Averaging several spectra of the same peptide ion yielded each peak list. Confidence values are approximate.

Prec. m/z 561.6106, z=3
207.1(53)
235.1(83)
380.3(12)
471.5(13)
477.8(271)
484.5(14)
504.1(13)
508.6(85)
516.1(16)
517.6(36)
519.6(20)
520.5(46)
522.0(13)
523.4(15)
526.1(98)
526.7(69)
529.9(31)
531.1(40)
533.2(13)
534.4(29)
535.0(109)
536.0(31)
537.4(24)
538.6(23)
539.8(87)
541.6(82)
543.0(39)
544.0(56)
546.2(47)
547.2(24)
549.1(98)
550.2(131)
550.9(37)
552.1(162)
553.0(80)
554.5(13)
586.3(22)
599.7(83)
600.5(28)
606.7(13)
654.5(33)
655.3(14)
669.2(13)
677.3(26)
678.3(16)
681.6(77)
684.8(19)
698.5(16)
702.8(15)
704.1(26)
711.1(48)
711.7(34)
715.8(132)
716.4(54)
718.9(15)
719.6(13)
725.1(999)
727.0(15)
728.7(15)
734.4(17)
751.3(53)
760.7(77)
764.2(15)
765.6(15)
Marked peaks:
| m/z | ion |
|---|---|
| 715.8 | y6 |
| 526.7 | y9++ +QAH |
| 681.6 | y11++ +YF |
| 725.1 | y12++ +S |
Likeliest peptide: YASYFQAHEPTLQK
Assignment confidence: 99%
Chemical formula: C78H111N19O23
Intensity explained: 33%
Protein's organism: Schizosaccharomyces pombe

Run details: The sample was prepared from Schizosaccharomyces pombe. The fragments were produced by CID. MS2 resolution: low (0.5 m/z tolerance).